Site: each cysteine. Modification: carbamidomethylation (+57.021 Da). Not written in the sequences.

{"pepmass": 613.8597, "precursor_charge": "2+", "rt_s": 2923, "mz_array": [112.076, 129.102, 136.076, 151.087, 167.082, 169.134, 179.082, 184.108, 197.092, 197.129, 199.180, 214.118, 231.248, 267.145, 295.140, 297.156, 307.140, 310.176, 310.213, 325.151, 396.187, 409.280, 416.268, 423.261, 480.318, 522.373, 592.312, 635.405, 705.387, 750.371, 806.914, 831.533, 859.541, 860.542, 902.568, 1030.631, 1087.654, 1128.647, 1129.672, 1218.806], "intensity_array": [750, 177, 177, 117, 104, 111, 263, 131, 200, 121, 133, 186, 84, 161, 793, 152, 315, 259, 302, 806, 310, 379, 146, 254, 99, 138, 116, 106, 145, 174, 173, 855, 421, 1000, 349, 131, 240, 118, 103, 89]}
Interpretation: [Acetyl]-PGQAPVLVIYK
ID confidence: very high
Not ruled out: -
PTMs: acetylation on the N-terminus
Chemical formula: C59H95N13O15
Calculated monoisotopic mass: 1225.7071 Da
Mass error: -1.8 ppm
Cleavages seen: 8 of 10
Order not shown by the fragments: P5-V6, Y10-K11
Matched peaks: 831.53 [y7], 325.15 [b3], 112.08 [a1], 409.28 [internal-PVLV], 902.57 [y8], 307.14 [b3-H2O], 396.19 [b4], 310.21 [internal-PVL], 179.08 [b2-H2O], 310.18 [y2], 423.26 [y3], 1087.65 [y10], 197.09 [b2], 136.08 [imm. Y], 129.10 [y1-H2O], 297.16 [a3], 416.27 [y7++], 705.39 [b7], 1030.63 [y9], 197.13 [internal-PV], 592.31 [b6], 169.13 [internal-PV-CO], 635.41 [y5]

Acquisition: The sample was prepared from Homo sapiens. Digestion of the proteins employed trypsin. These are HCD spectra.